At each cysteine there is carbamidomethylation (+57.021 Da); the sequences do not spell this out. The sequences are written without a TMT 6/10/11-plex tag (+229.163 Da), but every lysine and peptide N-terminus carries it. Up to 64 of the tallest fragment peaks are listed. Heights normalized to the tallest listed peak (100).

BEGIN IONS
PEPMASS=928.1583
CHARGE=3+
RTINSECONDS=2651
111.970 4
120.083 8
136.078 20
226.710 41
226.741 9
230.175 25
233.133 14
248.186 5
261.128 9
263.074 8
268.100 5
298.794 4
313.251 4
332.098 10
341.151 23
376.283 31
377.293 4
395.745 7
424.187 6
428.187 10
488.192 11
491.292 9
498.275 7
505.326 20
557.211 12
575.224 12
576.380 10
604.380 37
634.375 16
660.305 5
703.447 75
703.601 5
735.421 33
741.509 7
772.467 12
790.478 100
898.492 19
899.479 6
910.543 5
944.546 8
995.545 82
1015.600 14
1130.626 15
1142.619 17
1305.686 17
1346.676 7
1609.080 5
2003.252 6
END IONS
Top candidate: FNIVSPGADM(ox)SIYFPYTEEK, very strong, 99%
Mods: oxidation on M10
Monoisotopic mass: 2781.3977 Da
Precursor mass error: +19.9 ppm
Intensity explained: 81%
Bond coverage: 15 of 19
Neutral mass: 2781.453 Da
What each peak is: 376.28 -> y1, 505.33 -> y2, 634.38 -> y3, 735.42 -> y4, 898.49 -> y5, 995.55 -> y6, 498.28 -> y6^2, 1142.62 -> y7, 1305.69 -> y8, 491.29 -> b2, 604.38 -> b3, 703.45 -> b4, 790.48 -> b5, 944.55 -> b7, 1015.60 -> b8, 1130.63 -> b9, 772.47 -> b5-H2O, 1346.68 -> b11-H2O, 576.38 -> a3, 233.13 -> internal-PY-CO, 261.13 -> internal-PY, 263.07 -> internal-DM(ox), 341.15 -> internal-PGAD, 488.19 -> internal-PGADM(ox), 575.22 -> internal-PGADM(ox)S, 120.08 -> imm F, 136.08 -> imm Y, 230.18 -> whole tag, 377.29 -> y1 13C

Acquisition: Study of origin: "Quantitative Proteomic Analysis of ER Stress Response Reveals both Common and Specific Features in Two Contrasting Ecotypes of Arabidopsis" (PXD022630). Sample source (organism): Arabidopsis thaliana. The sample: material: whole seedlings. Cleavage enzyme: trypsin. Which instrument and fragmentation? Q Exactive and HCD.